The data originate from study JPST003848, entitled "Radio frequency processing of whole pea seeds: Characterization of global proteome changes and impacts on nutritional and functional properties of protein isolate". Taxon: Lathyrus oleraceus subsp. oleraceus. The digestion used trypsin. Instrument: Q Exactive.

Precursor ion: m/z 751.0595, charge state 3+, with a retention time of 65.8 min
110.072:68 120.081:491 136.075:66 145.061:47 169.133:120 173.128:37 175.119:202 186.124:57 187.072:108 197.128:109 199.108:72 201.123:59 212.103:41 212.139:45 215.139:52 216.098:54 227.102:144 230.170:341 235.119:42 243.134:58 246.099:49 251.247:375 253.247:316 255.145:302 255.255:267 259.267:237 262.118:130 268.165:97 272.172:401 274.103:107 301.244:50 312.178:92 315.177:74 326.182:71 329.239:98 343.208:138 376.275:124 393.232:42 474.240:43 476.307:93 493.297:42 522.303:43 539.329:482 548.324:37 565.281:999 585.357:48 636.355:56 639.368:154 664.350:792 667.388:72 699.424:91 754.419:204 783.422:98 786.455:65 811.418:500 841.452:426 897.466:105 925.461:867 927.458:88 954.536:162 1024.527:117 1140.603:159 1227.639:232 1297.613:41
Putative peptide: [+229.1629]-YGDVFNVSGELSSQPVAPR
How sure: high
Close rivals: none
PTMs: a TMT 6/10/11-plex tag on the N-terminus; Monoisotopic mass: 2250.1484 Da; Share of listed intensity explained: 75%; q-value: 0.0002; Species: Pisum sativum; Neutral mass: 2250.157 Da; Stretches of unproven order: G2-D3, G9-E10, P15-V16
Fragment annotation:
- 175.119: y1+ +R
- 272.172: y2+ +P
- 343.208: y3+ +A
- 539.329: y5+ +PV
- 667.388: y6+ +Q
- 754.419: y7+ +S
- 841.452: y8+ +S
- 954.536: y9+ +L
- 1140.603: y11+ +GE
- 1227.639: y12+ +S
- 393.232: b1+ +[+229.1629]-Y
- 565.281: b3+ +GD
- 664.350: b4+ +V
- 811.418: b5+ +F
- 925.461: b6+ +N
- 1024.527: b7+ +V
- 1297.613: b10+ +SGE
- 255.145: y2-NH3+
- 326.182: y3-NH3+
- 522.303: y5-NH3+
- 636.355: a4+
- 783.422: a5+
- 897.466: a6+
- 145.061: int(SG)
- 169.133: int(PV-CO)
- 173.128: int(LS-CO)
- 187.072: int(GE)
- 197.128: int(PV)
- 201.123: int(LS)
- 215.139: int(EL-CO)
- 216.098: int(SQ)
- 243.134: int(EL)
- 262.118: int(FN)
- 268.165: int(PVA)
- 274.103: int(SGE)
- 120.081: imm. F
- 136.075: imm. Y
- 230.170: intact tag